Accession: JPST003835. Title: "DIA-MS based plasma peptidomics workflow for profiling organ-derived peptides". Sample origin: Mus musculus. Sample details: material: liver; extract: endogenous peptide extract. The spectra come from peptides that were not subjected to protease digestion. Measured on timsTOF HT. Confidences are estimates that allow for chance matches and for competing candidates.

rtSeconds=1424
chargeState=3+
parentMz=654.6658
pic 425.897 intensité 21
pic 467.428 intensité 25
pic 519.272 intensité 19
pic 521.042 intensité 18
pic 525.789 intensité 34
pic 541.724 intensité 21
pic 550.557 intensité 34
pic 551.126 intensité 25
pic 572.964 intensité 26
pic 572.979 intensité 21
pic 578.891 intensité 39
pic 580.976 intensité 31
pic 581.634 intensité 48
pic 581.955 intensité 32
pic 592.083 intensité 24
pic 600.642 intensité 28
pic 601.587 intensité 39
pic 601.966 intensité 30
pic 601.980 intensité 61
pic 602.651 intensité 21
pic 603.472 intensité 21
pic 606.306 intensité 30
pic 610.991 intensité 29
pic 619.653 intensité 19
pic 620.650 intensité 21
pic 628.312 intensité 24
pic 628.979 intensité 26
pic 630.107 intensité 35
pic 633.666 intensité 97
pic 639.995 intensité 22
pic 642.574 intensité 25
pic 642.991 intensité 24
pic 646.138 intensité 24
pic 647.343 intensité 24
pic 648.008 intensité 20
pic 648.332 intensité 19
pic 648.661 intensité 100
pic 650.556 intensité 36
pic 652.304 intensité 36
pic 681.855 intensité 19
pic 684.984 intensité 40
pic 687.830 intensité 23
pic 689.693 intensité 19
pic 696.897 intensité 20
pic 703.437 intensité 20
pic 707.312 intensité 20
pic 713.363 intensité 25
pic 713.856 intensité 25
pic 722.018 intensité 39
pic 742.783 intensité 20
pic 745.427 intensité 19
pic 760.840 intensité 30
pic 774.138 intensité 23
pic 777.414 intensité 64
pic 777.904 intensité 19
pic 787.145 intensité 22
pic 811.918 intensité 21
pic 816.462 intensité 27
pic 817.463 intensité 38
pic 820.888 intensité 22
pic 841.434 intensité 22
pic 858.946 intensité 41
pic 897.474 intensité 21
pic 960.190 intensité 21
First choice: GTSYKDLM[+15.9949]PHDLARAALS
Match confidence: 90%
Modified residues: oxidation on M8 | Monoisotopic mass: 1960.9677 Da | Precursor error: +4.0 ppm | Explained intensity: 24% | Bond coverage: 8 of 17 | Protein match: Trifunctional enzyme subunit beta, mitochondrial (Hadhb, Q99JY0) | Precursor neutral mass: 1960.976 Da | Order not shown by the fragments: G1-T2, L7-M8, P9-H10, D11-L12, A13-S18
Peak labels: 525.79 (y10^2), 572.96 (y15^3), 601.98 (y16^3), 647.34 (y12-NH3^2), 648.66 (prec-H2O^3), 652.30 (b6), 687.83 (b12^2), 713.36 (y13^2), 777.41 (y14^2), 816.46 (y8), 858.95 (y15^2)